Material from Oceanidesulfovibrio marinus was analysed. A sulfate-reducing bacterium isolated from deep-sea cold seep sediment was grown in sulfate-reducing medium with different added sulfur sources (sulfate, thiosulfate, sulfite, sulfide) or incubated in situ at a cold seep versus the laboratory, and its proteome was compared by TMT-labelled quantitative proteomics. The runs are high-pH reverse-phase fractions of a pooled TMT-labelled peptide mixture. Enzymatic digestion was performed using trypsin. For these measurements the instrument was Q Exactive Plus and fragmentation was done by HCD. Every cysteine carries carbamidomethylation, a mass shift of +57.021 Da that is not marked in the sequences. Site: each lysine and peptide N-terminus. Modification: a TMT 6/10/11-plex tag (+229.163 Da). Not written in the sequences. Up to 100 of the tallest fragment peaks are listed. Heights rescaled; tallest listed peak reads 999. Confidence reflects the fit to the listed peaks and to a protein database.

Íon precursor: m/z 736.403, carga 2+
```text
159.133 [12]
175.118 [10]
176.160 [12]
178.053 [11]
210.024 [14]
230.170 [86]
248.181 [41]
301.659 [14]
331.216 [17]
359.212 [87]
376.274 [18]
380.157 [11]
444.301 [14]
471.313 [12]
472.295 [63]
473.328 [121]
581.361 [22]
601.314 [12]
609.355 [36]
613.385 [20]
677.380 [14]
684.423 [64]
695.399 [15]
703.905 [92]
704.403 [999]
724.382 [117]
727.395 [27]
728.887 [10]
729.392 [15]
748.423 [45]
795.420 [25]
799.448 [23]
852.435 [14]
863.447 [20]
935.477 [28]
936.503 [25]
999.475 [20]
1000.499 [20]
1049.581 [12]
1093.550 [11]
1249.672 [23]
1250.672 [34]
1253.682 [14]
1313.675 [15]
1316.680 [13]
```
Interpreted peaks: intact tag at 230.170, a1 at 331.216, b1 at 359.212, y1 at 376.274, a2 at 444.301, b2 at 472.295, y2 at 473.328, a3 at 581.361, b3 at 609.355, y4-CH4SO at 613.385, y4 at 677.380, y5-CH4SO at 684.423, prec-CH4SO++ at 704.403, b4 at 724.382, prec-H2O++ at 727.395, y5 at 748.423, b5 at 795.420, y6-CH4SO at 799.448, b6 at 852.435, y6 at 863.447, b7-CH4SO at 935.477, y7-CH4SO at 936.503, b7 at 999.475, y7 at 1000.499
Interpretation: ELHDAGM(+15.99)PK (high)
Matched intensity: 83%; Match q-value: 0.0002; Protein match: Pre-heme d1 synthase (ahbC, A0A6P1ZKS9); Residues: 246-254; Species: Oceanidesulfovibrio marinus; Observed mass: 1470.791 Da; Residues the ladder does not order: none